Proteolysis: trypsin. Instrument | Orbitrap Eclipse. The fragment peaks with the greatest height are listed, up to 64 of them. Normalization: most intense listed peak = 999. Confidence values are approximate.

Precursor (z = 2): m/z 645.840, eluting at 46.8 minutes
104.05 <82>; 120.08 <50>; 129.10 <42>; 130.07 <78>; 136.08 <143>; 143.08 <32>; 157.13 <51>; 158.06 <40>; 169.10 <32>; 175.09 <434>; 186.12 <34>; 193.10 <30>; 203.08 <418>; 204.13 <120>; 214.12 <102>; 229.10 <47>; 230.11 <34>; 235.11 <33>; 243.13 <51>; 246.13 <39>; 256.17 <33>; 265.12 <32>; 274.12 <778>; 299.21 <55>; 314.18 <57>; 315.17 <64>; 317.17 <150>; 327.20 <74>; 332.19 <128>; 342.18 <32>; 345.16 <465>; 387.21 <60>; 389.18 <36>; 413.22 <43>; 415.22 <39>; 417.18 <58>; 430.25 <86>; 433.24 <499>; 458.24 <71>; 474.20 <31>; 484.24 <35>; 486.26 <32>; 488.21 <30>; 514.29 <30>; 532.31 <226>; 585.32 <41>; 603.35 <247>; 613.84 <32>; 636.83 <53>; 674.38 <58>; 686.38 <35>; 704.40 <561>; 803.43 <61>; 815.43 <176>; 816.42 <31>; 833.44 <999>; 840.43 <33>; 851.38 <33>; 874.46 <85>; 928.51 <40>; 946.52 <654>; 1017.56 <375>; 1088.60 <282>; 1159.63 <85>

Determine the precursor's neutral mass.
1289.665 Da, the result of (m/z minus 1.00728) times 2.

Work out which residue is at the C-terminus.
K = lysine.

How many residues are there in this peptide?
13 amino acid residues.

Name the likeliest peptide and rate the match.
MAAAIETAVTQGK (99%)

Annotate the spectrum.
y2 +GK (204.13); y3 +Q (332.19); y4 +T (433.24); y5 +V (532.31); y6 +A (603.35); y7 +T (704.40); y8 +E (833.44); y9 +I (946.52); y10 +A (1017.56); y11 +A (1088.60); y12 +A (1159.63); b2 +MA (203.08); b3 +A (274.12); b4 +A (345.16); b5 +I (458.24); y1-H2O (129.10); y2-H2O (186.12); y3-H2O (314.18); y3-NH3 (315.17); y7-H2O (686.38); y8-H2O (815.43); y8-NH3 (816.42); y9-H2O (928.51); b9-H2O (840.43); a2 (175.09); a3 (246.13); a4 (317.17); a5 (430.25); prec-H2O²⁺ (636.83); int. AA (143.08); int. AAA (214.12); int. TQ (230.11); int. IE (243.13); int. AAI (256.17); int. AAAI (327.20); M immonium (104.05)

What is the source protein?
Protein TIC110, chloroplastic (TIC110, O24303, Pisum sativum), residues 810 to 822 (other genes whose proteins hold it: 1).

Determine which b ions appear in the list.
b2, b3, b4 and b5.